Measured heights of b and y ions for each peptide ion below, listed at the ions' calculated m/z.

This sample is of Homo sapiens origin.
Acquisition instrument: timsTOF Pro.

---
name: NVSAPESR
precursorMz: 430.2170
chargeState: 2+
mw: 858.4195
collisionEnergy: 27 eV
peakList:
  262.151: 36  # y2
  372.188: 52  # b4
  391.194: 68  # y3
  488.246: 48  # y4
  646.315: 100  # y6
  745.384: 52  # y7

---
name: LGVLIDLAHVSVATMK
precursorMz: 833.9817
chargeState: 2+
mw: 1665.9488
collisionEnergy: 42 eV
peakList:
  270.181: 12  # b3
  278.153: 18  # y2
  379.201: 40  # y3
  383.265: 90  # b4
  450.238: 50  # y4
  496.349: 11  # b5
  549.307: 36  # y5
  611.376: 19  # b6
  636.339: 65  # y6
  724.460: 18  # b7
  735.407: 28  # y7
  795.497: 27  # b8
  872.466: 100  # y8
  932.556: 21  # b9
  943.503: 96  # y9
  1031.625: 31  # b10
  1056.587: 37  # y10
  1118.657: 21  # b11
  1171.614: 63  # y11
  1217.725: 11  # b12
  1284.698: 18  # y12
  1288.762: 19  # b13
  1389.810: 31  # b14
  1397.782: 10  # y13
  1496.850: 3  # y14

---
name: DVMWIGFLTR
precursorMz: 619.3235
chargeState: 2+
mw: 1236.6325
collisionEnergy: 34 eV
peakList:
  215.103: 50  # b2
  346.143: 35  # b3
  532.222: 48  # b4
  536.319: 59  # y4
  593.341: 46  # y5
  706.425: 100  # y6
  892.504: 54  # y7
  1023.544: 23  # y8

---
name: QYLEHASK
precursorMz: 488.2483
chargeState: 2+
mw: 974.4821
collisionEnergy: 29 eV
peakList:
  305.182: 71  # y3
  405.213: 100  # b3
  442.241: 68  # y4
  571.283: 45  # y5
  684.367: 42  # y6
  829.384: 47  # b7
  847.431: 52  # y7

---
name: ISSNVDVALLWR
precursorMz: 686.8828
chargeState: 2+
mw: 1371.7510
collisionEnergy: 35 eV
peakList:
  361.198: 32  # y2
  402.198: 48  # b4
  474.282: 45  # y3
  501.267: 37  # b5
  587.366: 40  # y4
  616.294: 20  # b6
  658.404: 47  # y5
  715.362: 21  # b7
  757.472: 51  # y6
  786.399: 25  # b8
  872.499: 100  # y7
  899.483: 18  # b9
  971.567: 28  # y8
  1085.610: 43  # y9
  1172.642: 21  # y10
  1259.674: 17  # y11

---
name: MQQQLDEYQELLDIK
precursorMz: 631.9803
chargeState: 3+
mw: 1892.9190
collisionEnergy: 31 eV
peakList:
  260.197: 54  # y2
  375.224: 77  # y3
  388.165: 31  # b3
  488.308: 50  # y4
  511.282: 77  # y8++
  516.224: 94  # b4
  601.392: 71  # y5
  629.308: 54  # b5
  730.435: 62  # y6
  744.334: 71  # b6
  858.493: 100  # y7
  873.377: 88  # b7
  1021.556: 39  # y8
  1036.440: 31  # b8
  1150.599: 23  # y9
  1265.626: 29  # y10
  1293.542: 24  # b10

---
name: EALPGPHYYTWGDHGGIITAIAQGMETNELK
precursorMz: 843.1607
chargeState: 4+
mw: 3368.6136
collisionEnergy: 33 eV
peakList:
  260.197: 33  # y2
  389.239: 62  # y3
  525.250: 72  # y9++
  604.330: 34  # y5
  617.311: 100  # y11++
  733.373: 46  # y6
  844.948: 72  # y16++
  864.413: 37  # y7
  869.884: 53  # b16++
  921.435: 61  # y8
  926.426: 58  # b17++
  982.968: 56  # b18++
  1028.484: 42  # b9
  1049.493: 44  # y9
  1069.010: 44  # b20++
  1120.530: 36  # y10
  1125.553: 59  # b21++
  1253.611: 45  # b24++